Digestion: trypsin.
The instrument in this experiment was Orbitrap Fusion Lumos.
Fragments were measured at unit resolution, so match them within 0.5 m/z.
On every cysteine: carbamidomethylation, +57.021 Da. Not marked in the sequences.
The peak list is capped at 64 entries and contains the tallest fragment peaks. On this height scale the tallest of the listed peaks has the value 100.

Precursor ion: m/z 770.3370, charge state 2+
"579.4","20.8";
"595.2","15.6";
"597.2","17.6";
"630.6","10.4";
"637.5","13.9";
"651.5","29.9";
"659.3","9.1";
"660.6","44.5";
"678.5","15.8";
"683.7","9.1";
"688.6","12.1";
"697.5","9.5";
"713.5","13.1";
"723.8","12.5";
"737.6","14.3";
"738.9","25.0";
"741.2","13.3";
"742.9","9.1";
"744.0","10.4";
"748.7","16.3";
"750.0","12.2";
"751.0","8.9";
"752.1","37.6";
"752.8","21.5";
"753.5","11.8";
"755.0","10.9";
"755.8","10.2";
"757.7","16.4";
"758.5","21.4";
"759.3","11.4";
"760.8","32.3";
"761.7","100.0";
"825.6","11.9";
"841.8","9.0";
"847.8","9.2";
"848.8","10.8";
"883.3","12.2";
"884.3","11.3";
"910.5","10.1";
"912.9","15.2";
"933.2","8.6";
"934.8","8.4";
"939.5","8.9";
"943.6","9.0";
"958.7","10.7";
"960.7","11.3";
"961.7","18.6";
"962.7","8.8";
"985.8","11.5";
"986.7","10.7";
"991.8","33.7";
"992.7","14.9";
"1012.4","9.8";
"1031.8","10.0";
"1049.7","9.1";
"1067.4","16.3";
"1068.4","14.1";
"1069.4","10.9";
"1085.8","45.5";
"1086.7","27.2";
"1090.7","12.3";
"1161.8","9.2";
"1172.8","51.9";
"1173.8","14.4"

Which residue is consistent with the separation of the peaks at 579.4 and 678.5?
The spacing comes out at 99.1. That corresponds to valine (V), residue mass 99.1.

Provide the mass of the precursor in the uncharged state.
M = (m/z − 1.00728) × 2 = 1538.659 Da.

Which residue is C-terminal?
K, that is, lysine.

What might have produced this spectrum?
1) GYM(+15.99)SPYFVTDTDK (0.99)

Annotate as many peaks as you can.
ion	m/z
y5	579.4
y11^2+	660.6
y6	678.5
prec-18^2+	761.7
y7	825.6
b8-18	943.6
b8	961.7
b8 13C	962.7
y9	1085.8
y9 13C	1086.7
y10	1172.8
y10 13C	1173.8